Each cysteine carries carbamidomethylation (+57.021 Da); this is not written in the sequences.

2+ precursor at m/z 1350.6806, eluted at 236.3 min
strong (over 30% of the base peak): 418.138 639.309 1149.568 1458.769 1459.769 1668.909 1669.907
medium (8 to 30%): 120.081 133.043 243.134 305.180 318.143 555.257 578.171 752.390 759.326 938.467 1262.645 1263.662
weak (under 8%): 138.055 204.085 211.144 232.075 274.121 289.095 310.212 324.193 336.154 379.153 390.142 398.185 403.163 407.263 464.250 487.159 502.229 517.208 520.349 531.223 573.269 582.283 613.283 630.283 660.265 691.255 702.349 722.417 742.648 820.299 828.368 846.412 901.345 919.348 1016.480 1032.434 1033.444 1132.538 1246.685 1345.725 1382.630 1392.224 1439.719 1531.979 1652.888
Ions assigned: y3 (305.180), y6 (582.283), y7 (639.309), y8 (752.390), y9 (938.467), y11 (1149.568), y12 (1262.645), y14 (1458.769), y16 (1668.909), b2 (243.134), b4 (502.229), b5 (573.269), b6 (630.283), b7 (759.326), b8 (919.348), b9 (1032.434), y11-NH3 (1132.538), b3-H2O (324.193), b5-H2O (555.257), b8-H2O (901.345), internal LP (211.144), internal CA (232.075), internal CL (274.121), internal CAG (289.095), internal LPV (310.212), internal ECL (403.163), internal PLPV (407.263), internal CAGE (418.138), internal PLPVL (520.349), imm. C(cam) (133.043), b9 isotope (1033.444), y14 isotope (1459.769)
Best candidate: ELVCAGECLPLPVLPNWIGGGYGTK
Confidence: firm
Mods: only the fixed ones; Elemental formula: C122H190N30O35S2; Bond coverage: 15 of 24; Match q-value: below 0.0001; Source protein: Sclerostin domain-containing protein 1 (SOSTDC1, Q6X4U4); Species: Homo sapiens; Measured neutral mass: 2699.347 Da; Stretches of unproven order: E1-L2, V3-C4, P10-L11, P12-V13, P15-N16, G20-Y22, G23-K25

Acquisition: Sample organism: Homo sapiens. Conditions of this sample: material: tumor tissue; clinical group: adamantinomatous craniopharyngioma. Enzymatic digestion was performed using trypsin. Mass spectrometer Q Exactive Plus, fragmentation HCD.